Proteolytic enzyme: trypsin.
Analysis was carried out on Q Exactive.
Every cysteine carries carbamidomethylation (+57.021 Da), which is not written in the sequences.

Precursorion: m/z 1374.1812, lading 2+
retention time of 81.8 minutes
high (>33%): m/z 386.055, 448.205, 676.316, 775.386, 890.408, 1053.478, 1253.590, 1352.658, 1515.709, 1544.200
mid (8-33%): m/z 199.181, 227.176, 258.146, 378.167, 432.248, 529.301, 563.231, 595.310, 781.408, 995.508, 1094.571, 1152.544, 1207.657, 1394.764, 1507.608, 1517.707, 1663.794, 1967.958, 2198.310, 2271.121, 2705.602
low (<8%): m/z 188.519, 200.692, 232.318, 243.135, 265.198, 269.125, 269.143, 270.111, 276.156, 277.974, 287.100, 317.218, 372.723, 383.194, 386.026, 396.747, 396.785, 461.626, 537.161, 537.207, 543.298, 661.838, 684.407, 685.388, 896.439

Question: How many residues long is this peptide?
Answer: Length: 25 residues.

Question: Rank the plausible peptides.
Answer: LLVGSQNGTTNFYVTVYDVLDGDEK
Assignment confidence: 0.99
Other contenders: -

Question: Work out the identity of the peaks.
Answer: y11 = 1253.590, y9 = 1053.478, y12 = 1352.658, y6 = 676.316, y7 = 775.386, y4 = 448.205, y8 = 890.408, y5 = 563.231, y10 = 1152.544, y2-H2O = 258.146, a2 = 199.181, b2 = 227.176, int(VYD) = 378.167, y2 = 276.156
Apparently also in the isolation window: TFDNGMICASEQSVIVVDSVYDAVK (2+), giving y3 = 317.218, y4 = 432.248, y5 = 595.310, y7 = 781.408, y8 = 896.439, y9 = 995.508, y10 = 1094.571, y11 = 1207.657